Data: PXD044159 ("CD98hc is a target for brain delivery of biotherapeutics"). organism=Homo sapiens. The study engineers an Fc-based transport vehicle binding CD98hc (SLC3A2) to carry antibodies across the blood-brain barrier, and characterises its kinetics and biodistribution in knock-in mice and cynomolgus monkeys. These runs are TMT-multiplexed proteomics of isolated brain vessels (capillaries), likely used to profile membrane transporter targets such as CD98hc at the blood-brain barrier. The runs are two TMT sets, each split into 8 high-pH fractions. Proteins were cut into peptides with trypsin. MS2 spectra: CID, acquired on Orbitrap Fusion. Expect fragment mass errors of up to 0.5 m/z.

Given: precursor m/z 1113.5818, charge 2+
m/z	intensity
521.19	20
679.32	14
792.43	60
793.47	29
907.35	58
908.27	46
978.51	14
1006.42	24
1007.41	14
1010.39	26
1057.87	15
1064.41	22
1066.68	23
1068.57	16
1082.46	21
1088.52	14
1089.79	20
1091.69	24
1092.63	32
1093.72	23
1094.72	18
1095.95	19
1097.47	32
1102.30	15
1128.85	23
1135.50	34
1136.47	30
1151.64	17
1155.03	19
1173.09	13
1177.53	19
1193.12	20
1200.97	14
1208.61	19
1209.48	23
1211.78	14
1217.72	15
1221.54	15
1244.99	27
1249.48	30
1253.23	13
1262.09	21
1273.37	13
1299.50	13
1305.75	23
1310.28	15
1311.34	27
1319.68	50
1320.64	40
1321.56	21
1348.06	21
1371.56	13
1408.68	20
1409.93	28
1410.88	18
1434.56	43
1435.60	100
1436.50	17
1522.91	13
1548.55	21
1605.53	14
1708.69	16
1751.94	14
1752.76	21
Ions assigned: 679.32: y4; 978.51: y7; 1091.69: y8; 1319.68: y10; 907.35: b5; 1006.42: b6; 1135.50: b7; 1751.94: b13; 792.43: y5 or b4; 1434.56: b10 or y11; 1007.41: b6 isotope; 1136.47: b7 isotope; 1320.64: y10 isotope
Peptide call: (+229.16)-C(+57.02)ELC(+57.02)DVELADLGFVK(+229.16) (99%)
Formula: C92[13C]8H162N20[15N]2O30S2; Mass error: +0.6 ppm; Explained intensity: 28%; Source protein: LIM and senescent cell antigen-like-containing domain protein 2 (LIMS2, Q7Z4I7); Protein positions: 102-116; Precursor neutral mass: 2225.149 Da; Order not shown by the fragments: C1-D5, A9-L11, G12-F13, V14-K15